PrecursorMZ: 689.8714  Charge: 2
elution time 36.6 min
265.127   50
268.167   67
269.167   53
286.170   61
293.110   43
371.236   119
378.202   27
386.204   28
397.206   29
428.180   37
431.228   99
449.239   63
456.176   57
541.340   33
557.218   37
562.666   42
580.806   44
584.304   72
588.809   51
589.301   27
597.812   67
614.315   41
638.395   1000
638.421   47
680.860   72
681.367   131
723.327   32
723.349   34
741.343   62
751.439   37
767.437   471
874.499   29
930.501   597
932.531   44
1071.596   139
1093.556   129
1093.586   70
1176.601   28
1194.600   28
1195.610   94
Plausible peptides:
1. ALTYYEPGLRPV (prob. 99%)
Modified residues: none | Chemical formula: C65H99N15O18 | Theoretical neutral mass: 1377.7293 Da | Share of listed intensity explained: 80% | Backbone bonds with an ion: 7 of 11 | Protein match: Small ribosomal subunit protein uS9 (rpsI, B8H554) | Species: Caulobacter vibrioides | Precursor neutral mass: 1377.728 Da | Peptide ends: one end was not made by the enzyme | Order not fixed by the main ion series: A1-L2, G8-L9, R10-V12
Peaks accounted for:
- 371.236: y3
- 541.340: y5
- 638.395: y6
- 767.437: y7
- 930.501: y8
- 1093.556: y9
- 1194.600: y10
- 597.812: y10 2+
- 286.170: b3
- 449.239: b4
- 741.343: b6
- 1176.601: y10-H2O
- 588.809: y10-H2O 2+
- 589.301: y10-NH3 2+
- 268.167: b3-H2O
- 431.228: b4-H2O
- 723.327: b6-H2O
- 680.860: precursor-H2O 2+
- 681.367: precursor-NH3 2+
- 293.110: int. YE
- 378.202: int. LTY
- 397.206: int. EPGL
- 428.180: int. TYY
- 456.176: int. YYE
- 557.218: int. TYYE

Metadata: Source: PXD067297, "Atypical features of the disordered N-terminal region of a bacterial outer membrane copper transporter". Taxonomy: Caulobacter vibrioides NA1000. Digest: trypsin. The peptides were measured on timsTOF Pro.